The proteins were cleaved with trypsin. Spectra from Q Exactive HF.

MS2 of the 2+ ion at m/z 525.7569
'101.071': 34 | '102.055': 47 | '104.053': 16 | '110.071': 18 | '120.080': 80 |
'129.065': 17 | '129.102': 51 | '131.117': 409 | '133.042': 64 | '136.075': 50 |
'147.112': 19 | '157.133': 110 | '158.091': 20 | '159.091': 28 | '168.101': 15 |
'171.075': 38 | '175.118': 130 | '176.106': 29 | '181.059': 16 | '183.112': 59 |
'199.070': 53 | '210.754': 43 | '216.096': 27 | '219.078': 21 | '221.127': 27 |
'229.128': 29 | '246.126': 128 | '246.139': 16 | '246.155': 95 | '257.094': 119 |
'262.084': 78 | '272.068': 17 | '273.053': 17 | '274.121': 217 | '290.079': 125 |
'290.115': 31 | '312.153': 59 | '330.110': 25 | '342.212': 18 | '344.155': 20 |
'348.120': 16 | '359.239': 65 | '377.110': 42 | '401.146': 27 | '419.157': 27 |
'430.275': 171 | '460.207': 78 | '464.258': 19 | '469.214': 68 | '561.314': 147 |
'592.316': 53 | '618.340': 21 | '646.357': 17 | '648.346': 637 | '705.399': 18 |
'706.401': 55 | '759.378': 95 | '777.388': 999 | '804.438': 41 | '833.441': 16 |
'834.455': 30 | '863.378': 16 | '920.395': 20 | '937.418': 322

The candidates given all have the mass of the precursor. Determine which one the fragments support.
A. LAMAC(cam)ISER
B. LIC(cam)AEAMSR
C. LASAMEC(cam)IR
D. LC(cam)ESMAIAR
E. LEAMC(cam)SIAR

Option D, LC(cam)ESMAIAR. Counting the matched b and y ions gives 3 for A, 3 for B, 3 for C, 10 for D and 5 for E.

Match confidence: 0.99
Fragment assignments: 102.055 is immonium E, 104.053 is immonium M, 133.042 is immonium C(cam), 158.091 is y1-NH3, 175.118 is y1, 219.078 is int(SM), 229.128 is y2-NH3, 246.126 is a2, 246.155 is y2, 262.084 is int(C(cam)E-CO), 272.068 is int(C(cam)E-H2O), 274.121 is b2, 290.079 is int(C(cam)E), 290.115 is int(SMA), 330.110 is int(ESM-H2O), 342.212 is y3-NH3, 348.120 is int(ESM), 359.239 is y3, 377.110 is int(C(cam)ES), 419.157 is int(ESMA), 430.275 is y4, 460.207 is y8-H2O++, 469.214 is y8++, 561.314 is y5, 648.346 is y6, 759.378 is y7-H2O, 777.388 is y7, 920.395 is y8-NH3, 937.418 is y8